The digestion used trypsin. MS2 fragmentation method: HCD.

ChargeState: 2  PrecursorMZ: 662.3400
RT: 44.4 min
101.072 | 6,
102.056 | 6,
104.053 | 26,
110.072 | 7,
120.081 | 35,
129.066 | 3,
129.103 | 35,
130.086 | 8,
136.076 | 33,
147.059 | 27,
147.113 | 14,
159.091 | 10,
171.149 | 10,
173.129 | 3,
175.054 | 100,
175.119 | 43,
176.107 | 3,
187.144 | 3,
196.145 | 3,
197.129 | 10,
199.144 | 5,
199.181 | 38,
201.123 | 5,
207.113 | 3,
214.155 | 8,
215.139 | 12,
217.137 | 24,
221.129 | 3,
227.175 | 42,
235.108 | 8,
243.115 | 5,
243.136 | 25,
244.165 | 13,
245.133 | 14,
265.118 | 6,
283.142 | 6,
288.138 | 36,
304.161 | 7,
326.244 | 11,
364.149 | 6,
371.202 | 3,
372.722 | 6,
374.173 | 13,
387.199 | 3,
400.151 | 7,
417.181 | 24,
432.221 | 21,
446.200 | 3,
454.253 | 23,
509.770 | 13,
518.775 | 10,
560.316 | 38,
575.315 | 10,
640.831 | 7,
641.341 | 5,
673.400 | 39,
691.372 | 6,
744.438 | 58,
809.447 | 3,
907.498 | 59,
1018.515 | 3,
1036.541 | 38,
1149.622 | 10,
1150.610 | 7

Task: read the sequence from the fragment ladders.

Precursor at m/z 662.3400 and 2+, hence neutral mass 1322.665 Da.

y series, C-terminal end first, starting from the mass of water plus a proton (19.018):
y1 175.119: +156.101 = R
y2 304.161: +129.042 = E
y3 432.221: +128.060 = Q
y4 560.316: +128.095 = K
y5 673.400: +113.084 = L/I
y6 744.438: +71.038 = A
y7 907.498: +163.060 = Y
y8 1036.541: +129.043 = E
y9 1149.622: +113.081 = L/I
Taking the last y ion from MH+ leaves 174.05 = perhaps S + S

b series, N-terminal end first, starting from the mass of a proton (1.007):
b? 175.054: +174.047 = perhaps S + S
b? 288.138: +113.084 = L/I
b? 417.181: +129.043 = E

These singly charged ions give only part of the sequence: (174.047 Da)LEYALKQER. L is written for L/I.

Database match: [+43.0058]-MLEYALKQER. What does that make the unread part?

[+43.0058]-M weighs 174.046, for the gap of 174.047.
The peptide's calculated mass is 1322.665 Da.

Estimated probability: 99%
Peak labels: 175.054 (b1+) | 907.498 (y7+) | 744.438 (y6+) | 175.119 (y1+) | 673.400 (y5+) | 560.316 (y4+) | 1036.541 (y8+) | 288.138 (b2+) | 136.076 (imm. Y) | 147.059 (a1+) | 104.053 (imm. M) | 243.136 (LE internal) | 417.181 (b3+) | 454.253 (y7++) | 432.221 (y3+) | 509.770 (y8-H2O++) | 215.139 (LE-CO internal) | 1149.622 (y9+) | 518.775 (y8++) | 575.315 (y9++) | 235.108 (YA internal) | 304.161 (y2+) | 372.722 (y6++) | 102.056 (imm. E) | 101.072 (imm. Q) | 364.149 (EYA internal) | 207.113 (YA-CO internal)